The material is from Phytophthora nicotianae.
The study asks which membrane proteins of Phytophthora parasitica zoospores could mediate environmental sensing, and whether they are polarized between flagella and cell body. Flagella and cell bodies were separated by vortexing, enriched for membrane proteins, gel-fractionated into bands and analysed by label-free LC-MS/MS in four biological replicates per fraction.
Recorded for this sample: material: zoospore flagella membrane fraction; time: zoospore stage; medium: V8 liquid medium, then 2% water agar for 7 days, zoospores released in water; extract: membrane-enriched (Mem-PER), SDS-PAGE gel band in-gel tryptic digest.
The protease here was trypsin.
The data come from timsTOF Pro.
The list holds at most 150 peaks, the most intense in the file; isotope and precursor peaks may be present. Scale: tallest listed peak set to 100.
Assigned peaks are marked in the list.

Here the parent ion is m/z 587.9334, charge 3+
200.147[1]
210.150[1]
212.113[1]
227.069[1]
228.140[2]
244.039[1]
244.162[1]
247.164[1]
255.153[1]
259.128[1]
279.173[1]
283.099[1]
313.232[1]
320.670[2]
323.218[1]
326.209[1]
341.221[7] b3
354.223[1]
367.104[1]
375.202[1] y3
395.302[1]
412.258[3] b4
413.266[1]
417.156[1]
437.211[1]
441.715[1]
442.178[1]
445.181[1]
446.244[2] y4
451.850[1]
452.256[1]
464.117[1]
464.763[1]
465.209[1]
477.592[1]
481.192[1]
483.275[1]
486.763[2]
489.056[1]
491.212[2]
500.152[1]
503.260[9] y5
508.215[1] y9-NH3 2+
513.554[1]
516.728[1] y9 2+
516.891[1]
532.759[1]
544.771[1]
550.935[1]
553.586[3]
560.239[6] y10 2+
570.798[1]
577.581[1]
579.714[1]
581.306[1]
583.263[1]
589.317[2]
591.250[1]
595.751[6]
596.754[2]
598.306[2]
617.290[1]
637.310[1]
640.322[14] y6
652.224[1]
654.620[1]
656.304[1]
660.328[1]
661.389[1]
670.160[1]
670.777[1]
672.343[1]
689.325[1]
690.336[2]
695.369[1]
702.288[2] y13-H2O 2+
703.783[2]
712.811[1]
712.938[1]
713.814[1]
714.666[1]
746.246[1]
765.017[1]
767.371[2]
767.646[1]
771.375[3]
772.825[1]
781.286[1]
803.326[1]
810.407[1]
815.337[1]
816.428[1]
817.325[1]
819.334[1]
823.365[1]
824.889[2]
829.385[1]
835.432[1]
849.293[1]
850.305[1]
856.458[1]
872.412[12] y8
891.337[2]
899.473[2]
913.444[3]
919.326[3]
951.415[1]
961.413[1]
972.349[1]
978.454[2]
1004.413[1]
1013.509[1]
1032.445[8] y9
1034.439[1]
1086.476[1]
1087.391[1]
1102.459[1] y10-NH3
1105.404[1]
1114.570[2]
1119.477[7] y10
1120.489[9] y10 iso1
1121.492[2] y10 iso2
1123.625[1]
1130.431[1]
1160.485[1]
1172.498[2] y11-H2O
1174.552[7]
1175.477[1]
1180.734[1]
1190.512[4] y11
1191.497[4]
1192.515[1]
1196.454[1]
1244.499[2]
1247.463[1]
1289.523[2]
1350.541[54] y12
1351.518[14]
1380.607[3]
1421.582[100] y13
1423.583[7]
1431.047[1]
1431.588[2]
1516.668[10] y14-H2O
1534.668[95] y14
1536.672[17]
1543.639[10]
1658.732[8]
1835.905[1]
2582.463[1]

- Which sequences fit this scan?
    NLLAC(+57.02)ASC(+57.02)TMHGAEAR | 99%

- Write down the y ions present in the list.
  y3, y4, y5, y6, y8, y9, y10, y11, y12, y13 and y14.

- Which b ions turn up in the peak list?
  b3 and b4.